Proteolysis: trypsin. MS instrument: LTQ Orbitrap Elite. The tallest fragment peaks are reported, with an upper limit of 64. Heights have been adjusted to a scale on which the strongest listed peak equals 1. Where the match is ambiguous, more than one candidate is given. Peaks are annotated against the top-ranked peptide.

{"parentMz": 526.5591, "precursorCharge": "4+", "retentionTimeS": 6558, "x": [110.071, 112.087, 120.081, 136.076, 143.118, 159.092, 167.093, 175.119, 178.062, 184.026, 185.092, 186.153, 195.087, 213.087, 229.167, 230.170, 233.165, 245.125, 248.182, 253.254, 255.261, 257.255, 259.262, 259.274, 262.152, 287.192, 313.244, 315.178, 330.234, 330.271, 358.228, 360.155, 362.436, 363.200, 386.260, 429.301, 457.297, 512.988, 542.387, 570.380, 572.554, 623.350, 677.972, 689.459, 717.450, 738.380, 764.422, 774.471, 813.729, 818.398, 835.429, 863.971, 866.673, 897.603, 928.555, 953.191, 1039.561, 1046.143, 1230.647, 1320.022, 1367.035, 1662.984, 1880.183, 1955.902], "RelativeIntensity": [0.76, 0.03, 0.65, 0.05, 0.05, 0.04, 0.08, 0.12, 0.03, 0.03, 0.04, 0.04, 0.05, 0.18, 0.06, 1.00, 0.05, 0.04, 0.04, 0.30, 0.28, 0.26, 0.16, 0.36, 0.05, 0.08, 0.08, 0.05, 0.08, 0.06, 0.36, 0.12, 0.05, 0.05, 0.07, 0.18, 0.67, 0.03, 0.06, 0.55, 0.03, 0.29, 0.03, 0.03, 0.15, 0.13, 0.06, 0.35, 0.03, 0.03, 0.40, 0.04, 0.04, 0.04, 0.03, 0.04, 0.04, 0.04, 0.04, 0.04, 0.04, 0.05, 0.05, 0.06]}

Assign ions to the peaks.
110.071: Imm-H, 112.087: Imm-R-NH3, 120.081: Imm-F, 167.093: internal GH-CO, 175.119: y1, 185.092: internal PD-CO, 195.087: internal GH, 213.087: internal PD, 230.170: tag ion, 245.125: y2-NH3, 262.152: y2, 287.192: b1, 330.234: a2, 358.228: b2, 360.155: internal PDF, 363.200: y3, 429.301: a3, 457.297: b3, 542.387: a4, 570.380: b4, 623.350: y5, 689.459: a5, 717.450: b5, 738.380: y6, 774.471: b6, 818.398: y7-NH3, 835.429: y7

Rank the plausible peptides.
(tmt)-GAVLFGHK(tmt)PDFITSR
P(correct): 0.99
Lower-ranked matches: none in contention

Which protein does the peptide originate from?
Uncharacterized protein (MGAL_10B061245, A0A8B6GU79), residues 433 to 447; it is shared, with other genes numbering 1.

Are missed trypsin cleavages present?
Count: 0.

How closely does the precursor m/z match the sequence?
The calculated value is m/z 526.5583, and the resulting error is +1.5 ppm.

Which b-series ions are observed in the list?
b1, b2, b3, b4, b5 and b6.